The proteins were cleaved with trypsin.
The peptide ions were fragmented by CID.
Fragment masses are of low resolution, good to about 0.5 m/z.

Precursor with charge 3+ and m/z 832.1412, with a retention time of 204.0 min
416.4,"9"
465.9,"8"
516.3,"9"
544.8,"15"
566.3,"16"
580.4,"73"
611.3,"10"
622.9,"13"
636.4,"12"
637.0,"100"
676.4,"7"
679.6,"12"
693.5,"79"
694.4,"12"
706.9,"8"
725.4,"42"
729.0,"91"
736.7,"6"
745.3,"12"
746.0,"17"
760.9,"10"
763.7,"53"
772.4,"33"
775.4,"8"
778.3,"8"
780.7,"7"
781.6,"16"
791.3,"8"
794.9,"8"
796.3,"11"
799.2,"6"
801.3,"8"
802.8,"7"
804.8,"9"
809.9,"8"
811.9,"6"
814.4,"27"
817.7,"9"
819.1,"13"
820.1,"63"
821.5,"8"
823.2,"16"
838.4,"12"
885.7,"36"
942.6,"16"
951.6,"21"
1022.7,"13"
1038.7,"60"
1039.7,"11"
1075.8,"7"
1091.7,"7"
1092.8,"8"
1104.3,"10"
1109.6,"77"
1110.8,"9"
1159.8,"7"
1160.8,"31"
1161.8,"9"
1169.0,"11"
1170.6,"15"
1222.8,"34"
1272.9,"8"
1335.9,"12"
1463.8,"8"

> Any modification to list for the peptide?
Yes. On the peptide: a TMT 6/10/11-plex tag on the N-terminus, a TMT 6/10/11-plex tag on K2 and carbamidomethylation on C15.

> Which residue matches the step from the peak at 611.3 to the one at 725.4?
The spacing comes out at 114.1. That corresponds to asparagine (N), residue mass 114.0.

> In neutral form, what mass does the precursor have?
2493.402 Da, the result of (m/z minus 1.00728) times 3.

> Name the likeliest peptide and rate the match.
[+229.1629]-DK[+229.1629]EVTGALIASLINC[+57.0215]YIR [almost certain]

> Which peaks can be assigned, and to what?
611.3,y4
725.4,y5
838.4,y6
951.6,y7
1038.7,y8
1109.6,y9
1222.8,y10
1335.9,y11
1463.8,y13
1075.8,y17(2+)
416.4,b3(2+)
465.9,b4(2+)
516.3,b5(2+)
544.8,b6(2+)
1159.8,b7
580.4,b7(2+)
1272.9,b8
637.0,b8(2+)
693.5,b9(2+)
729.0,b10(2+)
772.4,b11(2+)
885.7,b13(2+)
942.6,b14(2+)
1022.7,b15(2+)
1104.3,b16(2+)
1160.8,b17(2+)
821.5,y6-NH3
1091.7,y9-H2O
814.4,b3-NH3
763.7,b11-H2O(2+)
820.1,b12-H2O(2+)
1039.7,y8 13C
1110.8,y9 13C

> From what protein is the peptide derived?
Nuclear pore complex protein Nup155 (Nup155, Q99P88), residues 830 to 847.

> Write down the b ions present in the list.
b3, b4, b5, b6, b7, b8, b9, b10, b11, b13, b14, b15, b16 and b17.

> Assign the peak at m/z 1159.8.
That's b7 at m/z 1159.8, in other words the first 7 residues (DKEVTGA), charge 1+.